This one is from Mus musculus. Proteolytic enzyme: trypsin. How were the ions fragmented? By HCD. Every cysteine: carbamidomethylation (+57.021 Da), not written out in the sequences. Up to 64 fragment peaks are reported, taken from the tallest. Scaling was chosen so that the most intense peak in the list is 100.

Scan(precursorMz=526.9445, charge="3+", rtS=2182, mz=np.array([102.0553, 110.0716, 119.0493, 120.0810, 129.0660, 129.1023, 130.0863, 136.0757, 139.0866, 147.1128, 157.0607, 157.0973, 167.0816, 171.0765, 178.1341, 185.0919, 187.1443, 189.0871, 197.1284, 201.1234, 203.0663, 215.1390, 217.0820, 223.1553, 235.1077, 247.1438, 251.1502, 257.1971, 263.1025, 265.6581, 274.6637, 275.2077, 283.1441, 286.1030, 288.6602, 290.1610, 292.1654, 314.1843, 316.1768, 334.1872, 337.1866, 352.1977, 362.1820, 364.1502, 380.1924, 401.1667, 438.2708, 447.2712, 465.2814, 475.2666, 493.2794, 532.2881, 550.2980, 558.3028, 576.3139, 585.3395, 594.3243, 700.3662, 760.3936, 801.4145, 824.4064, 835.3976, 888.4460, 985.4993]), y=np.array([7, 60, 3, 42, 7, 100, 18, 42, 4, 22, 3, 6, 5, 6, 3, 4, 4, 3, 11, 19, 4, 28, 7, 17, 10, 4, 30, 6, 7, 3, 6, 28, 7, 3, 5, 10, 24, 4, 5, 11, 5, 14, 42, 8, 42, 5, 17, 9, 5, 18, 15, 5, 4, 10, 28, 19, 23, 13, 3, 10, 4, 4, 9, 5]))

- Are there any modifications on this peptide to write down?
  No, nothing to report.

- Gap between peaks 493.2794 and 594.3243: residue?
  The gap equals 101.0449 and corresponds to threonine (T), which has a residue mass of 101.0477.

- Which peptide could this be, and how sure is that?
  EIHLTPSTDFYKK
Chance of being right: 99%

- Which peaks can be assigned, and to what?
  129.1023: y(1)-H2O, 110.0716: imm. H, 362.1820: b(3)-H2O, 120.0810: imm. F, 380.1924: b(3), 136.0757: imm. Y, 251.1502: internal-IH, 576.3139: b(5)-H2O, 215.1390: a(2), 275.2077: y(2), 292.1654: internal-YK, 594.3243: b(5), 147.1128: y(1), 585.3395: y(4), 130.0863: y(1)-NH3, 475.2666: b(4)-H2O, 223.1553: internal-IH-CO, 438.2708: y(3), 493.2794: b(4), 352.1977: a(3), 700.3662: y(5), 801.4145: y(6), 235.1077: internal-DF-CO, 888.4460: y(7), 364.1502: internal-TDF, 263.1025: internal-DF, 217.0820: internal-TD, 102.0553: a(1), 157.0973: internal-PS-CO, 257.1971: y(2)-H2O, 171.0765: internal-ST-H2O, 337.1866: b(6)-H2O^2, 167.0816: internal-PS-H2O, 401.1667: internal-PSTD, 288.6602: b(5)-H2O^2, 465.2814: a(4), 985.4993: y(8), 185.0919: internal-PS, 247.1438: b(4)^2, 189.0871: internal-ST, 760.3936: b(7)-H2O

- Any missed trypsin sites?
  n = 1; after K12.

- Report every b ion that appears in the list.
  b3, b4 and b5.

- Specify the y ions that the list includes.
  y1, y2, y3, y4, y5, y6, y7 and y8.